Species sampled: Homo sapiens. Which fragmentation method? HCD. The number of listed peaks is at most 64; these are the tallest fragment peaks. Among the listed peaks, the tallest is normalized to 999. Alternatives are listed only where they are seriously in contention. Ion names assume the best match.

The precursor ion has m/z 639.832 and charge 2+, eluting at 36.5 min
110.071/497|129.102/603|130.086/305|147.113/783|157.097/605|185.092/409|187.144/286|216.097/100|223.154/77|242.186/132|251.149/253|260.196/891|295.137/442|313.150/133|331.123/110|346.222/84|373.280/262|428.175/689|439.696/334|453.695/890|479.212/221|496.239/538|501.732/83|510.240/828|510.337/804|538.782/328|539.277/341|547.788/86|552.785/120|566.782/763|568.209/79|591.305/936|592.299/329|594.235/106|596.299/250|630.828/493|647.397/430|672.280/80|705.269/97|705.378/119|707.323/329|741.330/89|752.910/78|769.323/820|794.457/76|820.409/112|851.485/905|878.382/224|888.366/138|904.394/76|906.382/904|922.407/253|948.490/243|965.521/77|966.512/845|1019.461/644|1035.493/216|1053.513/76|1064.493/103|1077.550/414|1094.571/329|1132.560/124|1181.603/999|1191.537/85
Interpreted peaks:
- y1 +K, 147.113
- y2 +L, 260.196
- y3 +I, 373.280
- y4 +H, 510.337
- y5 +H, 647.397
- y6 +F, 794.457
- y7 +G, 851.485
- y8 +N[Deamidated], 966.512
- y9 +Q, 1094.571
- y9^2, 547.788
- y10 +S, 1181.603
- y10^2, 591.305
- b2 +PS, 185.092
- b3 +Q, 313.150
- b4 +N[Deamidated], 428.175
- b7 +GFH, 769.323
- b8 +H, 906.382
- b8^2, 453.695
- b9 +I, 1019.461
- b9^2, 510.240
- b10 +L, 1132.560
- b10^2, 566.782
- y1-18, 129.102
- y1-17, 130.086
- y2-18, 242.186
- y9-17, 1077.550
- y9-17^2, 539.277
- b3-18, 295.137
- b8-18, 888.366
- a2, 157.097
- a7, 741.330
- a8, 878.382
- prec-18^2, 630.828
- SQ internal, 216.097
- HI-28 internal, 223.154
- HI internal, 251.149
- SQN[Deamidated] internal, 331.123
- GFHH internal, 479.212
- imm H, 110.071
Potential peptides:
#1 PSQN[Deamidated]GFHHILK - 99%
Modified residues: deamidation on N4; Chemical formula: C58H87N17O16; Calculated mass: 1277.6517 Da; Explained intensity: 81%; Protein match: Natural killer cell receptor 2B4 (CD244, Q9BZW8); Species: Homo sapiens; Observed mass: 1277.649 Da